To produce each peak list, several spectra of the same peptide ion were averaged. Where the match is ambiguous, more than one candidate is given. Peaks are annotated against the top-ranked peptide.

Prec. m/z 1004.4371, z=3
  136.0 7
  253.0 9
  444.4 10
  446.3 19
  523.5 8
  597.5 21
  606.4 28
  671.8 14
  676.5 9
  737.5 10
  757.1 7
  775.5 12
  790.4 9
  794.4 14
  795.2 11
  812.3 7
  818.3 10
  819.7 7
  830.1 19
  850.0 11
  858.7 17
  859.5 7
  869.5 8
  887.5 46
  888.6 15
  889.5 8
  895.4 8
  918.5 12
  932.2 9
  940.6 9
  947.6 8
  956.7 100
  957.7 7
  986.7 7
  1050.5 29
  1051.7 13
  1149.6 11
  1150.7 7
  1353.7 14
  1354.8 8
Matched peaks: 887.5 [y8] | 1050.5 [y9] | 606.4 [b11^2] | 830.1 [b15^2] | 446.3 [y4] | 858.7 [b16^2] | 888.6 [y8 13C] | 794.4 [b14^2] | 1353.7 [y12] | 671.8 [b12^2] | 1051.7 [y9 13C] | 775.5 [b7] | 1149.6 [y10] | 444.4 [y8^2] | 737.5 [b13^2] | 253.0 [b2] | 790.4 [y7] | 676.5 [b6] | 932.2 [b17^2] | 869.5 [y8-18] | 1354.8 [y12 13C] | 136.0 [Y immonium] | 1150.7 [y10 13C]
Putative peptide: DHASQHVSDSM(+15.99)MMNAGFVYPENTPTTK, 75%; alternatively DHASQHVSDSMM(+15.99)MNAGFVYPENTPTTK, 20%
The fragments leave the site open.

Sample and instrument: The sample originates from Zea mays. Ions fragmented via HCD. Expect fragment mass errors of up to 0.5 m/z.